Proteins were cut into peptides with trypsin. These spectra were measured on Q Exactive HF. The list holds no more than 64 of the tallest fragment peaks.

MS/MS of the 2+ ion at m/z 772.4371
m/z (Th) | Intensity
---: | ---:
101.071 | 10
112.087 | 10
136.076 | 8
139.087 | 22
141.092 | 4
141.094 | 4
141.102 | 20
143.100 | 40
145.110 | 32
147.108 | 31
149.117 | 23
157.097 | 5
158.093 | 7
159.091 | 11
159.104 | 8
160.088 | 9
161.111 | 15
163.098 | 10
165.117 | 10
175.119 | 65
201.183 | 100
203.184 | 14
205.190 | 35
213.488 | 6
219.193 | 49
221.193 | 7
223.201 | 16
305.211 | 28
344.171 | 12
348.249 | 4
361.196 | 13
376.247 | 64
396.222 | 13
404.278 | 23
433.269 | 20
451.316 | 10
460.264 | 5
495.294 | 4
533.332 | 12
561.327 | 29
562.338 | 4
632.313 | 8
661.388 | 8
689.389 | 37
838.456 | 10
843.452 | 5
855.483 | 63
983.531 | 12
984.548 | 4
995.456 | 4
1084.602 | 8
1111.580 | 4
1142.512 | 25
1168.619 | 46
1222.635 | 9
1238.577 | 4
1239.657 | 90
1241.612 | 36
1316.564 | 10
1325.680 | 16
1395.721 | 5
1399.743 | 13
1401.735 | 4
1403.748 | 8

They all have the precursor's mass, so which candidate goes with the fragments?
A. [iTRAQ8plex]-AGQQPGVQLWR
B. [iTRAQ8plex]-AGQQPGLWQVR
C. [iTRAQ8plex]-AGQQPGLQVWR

(C)

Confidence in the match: 99%
Peak identities:
y1	175.119
y2	361.196
y3	460.264
y7	855.483
y8	983.531
y9	1111.580
y10	1168.619
b1	376.247
b2	433.269
b3	561.327
b4	689.389
b6	843.452
b8	1084.602
y1-NH3	158.093
y2-NH3	344.171
y7-NH3	838.456
a1	348.249
a3	533.332
a4	661.388
int QPGL	396.222
immonium Q	101.071
immonium R-NH3	112.087
immonium W	159.091
cleaved tag	305.211